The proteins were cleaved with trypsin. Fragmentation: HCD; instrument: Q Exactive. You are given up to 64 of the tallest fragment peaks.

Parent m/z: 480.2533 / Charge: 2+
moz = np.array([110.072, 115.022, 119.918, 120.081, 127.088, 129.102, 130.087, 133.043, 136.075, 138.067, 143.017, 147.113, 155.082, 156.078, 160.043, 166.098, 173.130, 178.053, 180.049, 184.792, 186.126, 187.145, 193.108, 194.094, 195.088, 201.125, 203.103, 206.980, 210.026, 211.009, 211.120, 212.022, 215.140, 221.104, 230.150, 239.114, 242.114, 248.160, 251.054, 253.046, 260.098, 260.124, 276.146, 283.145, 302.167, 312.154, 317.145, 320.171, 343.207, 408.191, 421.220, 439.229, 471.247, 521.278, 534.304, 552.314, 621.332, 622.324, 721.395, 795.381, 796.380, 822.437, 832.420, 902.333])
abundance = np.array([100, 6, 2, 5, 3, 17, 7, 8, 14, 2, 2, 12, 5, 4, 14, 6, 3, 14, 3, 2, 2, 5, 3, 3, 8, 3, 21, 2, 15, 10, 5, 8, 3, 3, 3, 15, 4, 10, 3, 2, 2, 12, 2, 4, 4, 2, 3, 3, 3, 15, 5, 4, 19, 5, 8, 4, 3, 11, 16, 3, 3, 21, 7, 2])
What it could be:
- HTVTLC(cam)TK (very strong, 99%)
Mods: carbamidomethylation on C6; Molecular formula: C40H70N12O13S; Precursor error: +1.5 ppm; Matched intensity: 59%; Precursor neutral mass: 958.492 Da
Peak identities:
imm(H)	110.072
y1-H2O	129.102
y1-NH3	130.087
imm(C(cam))	133.043
y1	147.113
int. TV-CO	173.130
int. TL-CO	187.145
int. TV	201.125
a2	211.120
int. TL	215.140
b2-H2O	221.104
y2-H2O	230.150
b2	239.114
y2	248.160
b3-H2O	320.171
y3	408.191
b4-H2O	421.220
b4	439.229
parent-H2O^2+	471.247
y4	521.278
b5-H2O	534.304
b5	552.314
y5	622.324
y6	721.395
b7-H2O	795.381
y7	822.437